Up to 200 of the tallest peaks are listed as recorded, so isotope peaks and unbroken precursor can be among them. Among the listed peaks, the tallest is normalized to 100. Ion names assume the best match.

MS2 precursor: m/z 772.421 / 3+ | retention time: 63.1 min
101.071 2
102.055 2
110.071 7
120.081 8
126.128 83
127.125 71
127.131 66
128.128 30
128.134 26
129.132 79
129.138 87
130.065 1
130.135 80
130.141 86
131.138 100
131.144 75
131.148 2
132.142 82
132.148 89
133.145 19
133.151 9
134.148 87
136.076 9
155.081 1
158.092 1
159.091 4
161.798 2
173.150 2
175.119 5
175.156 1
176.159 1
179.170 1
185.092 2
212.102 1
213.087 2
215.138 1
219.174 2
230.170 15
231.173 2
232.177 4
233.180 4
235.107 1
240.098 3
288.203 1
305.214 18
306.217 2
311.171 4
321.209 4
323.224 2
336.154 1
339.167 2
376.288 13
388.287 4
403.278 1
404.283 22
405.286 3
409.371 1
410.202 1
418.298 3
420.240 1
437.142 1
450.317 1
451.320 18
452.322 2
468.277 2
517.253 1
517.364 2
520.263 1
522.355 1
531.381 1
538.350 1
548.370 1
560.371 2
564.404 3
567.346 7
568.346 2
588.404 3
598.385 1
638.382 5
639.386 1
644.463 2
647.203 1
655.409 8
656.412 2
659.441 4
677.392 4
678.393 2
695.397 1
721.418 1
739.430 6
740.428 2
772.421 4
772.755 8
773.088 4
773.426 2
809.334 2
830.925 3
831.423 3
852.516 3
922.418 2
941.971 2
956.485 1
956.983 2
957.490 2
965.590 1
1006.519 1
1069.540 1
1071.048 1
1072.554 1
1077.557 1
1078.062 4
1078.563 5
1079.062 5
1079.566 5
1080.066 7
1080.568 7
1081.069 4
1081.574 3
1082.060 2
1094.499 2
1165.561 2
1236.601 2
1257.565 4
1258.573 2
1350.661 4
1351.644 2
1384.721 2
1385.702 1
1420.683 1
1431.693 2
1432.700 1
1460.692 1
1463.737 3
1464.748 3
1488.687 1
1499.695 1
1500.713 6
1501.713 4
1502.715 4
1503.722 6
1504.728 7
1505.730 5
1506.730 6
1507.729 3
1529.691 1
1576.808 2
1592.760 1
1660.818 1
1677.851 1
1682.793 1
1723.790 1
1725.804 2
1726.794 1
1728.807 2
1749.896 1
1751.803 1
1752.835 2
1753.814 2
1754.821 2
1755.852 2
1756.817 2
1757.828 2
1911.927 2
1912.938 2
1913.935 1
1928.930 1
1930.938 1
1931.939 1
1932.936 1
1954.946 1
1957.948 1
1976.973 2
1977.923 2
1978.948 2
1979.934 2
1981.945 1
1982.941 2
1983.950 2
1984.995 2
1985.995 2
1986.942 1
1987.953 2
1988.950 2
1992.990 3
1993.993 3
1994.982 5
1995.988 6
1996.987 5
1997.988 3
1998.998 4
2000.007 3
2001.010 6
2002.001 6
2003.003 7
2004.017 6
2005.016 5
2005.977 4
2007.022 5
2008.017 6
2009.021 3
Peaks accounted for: 451.320 is y1; 598.385 is y2; 655.409 is y3; 1165.561 is y8; 1236.601 is y9; 1350.661 is y10; 1463.737 is y11; 1576.808 is y12; 1677.851 is y13; 956.485 is y15(2+); 404.283 is b1; 567.346 is b2; 638.382 is b3; 739.430 is b4; 852.516 is b5; 965.590 is b6; 830.925 is y13-NH3(2+); 721.418 is b4-H2O; 376.288 is a1; 772.421 is p(3+); 336.154 is int(YAT); 120.081 is F immonium; 136.076 is Y immonium; 305.214 is whole tag; 126.128 is tag reporter; 127.125 is tag reporter; 127.131 is tag reporter; 128.128 is tag reporter; 128.134 is tag reporter; 129.132 is tag reporter; 129.138 is tag reporter; 130.135 is tag reporter; 130.141 is tag reporter; 131.138 is tag reporter; 131.144 is tag reporter; 131.148 is tag reporter; 132.142 is tag reporter; 132.148 is tag reporter; 133.145 is tag reporter; 133.151 is tag reporter; 134.148 is tag reporter; 306.217 is whole tag iso1; 405.286 is b1 iso1; 452.322 is y1 iso1; 568.346 is b2 iso1; 639.386 is b3 iso1; 656.412 is y3 iso1; 740.428 is b4 iso1; 772.755 is p(3+) iso1; 773.088 is p(3+) iso2; 773.426 is p(3+) iso3; 831.423 is y13-NH3(2+) iso1; 956.983 is y15(2+) iso1; 957.490 is y15(2+) iso2; 1464.748 is y11 iso1
Peptide call: [TMTpro]-VYATILNAGTNTDGFK[TMTpro] + a sodium ion in place of a proton (+21.982 Da) (site open), high
Protein match: Fatty acid synthase (FASN, P49327); Species: Homo sapiens

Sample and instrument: Source organism: Homo sapiens. Recorded for this sample: strain: PC3; fraction: 18. The digest was prepared with trypsin. Instrument: Q Exactive (fragmentation by HCD).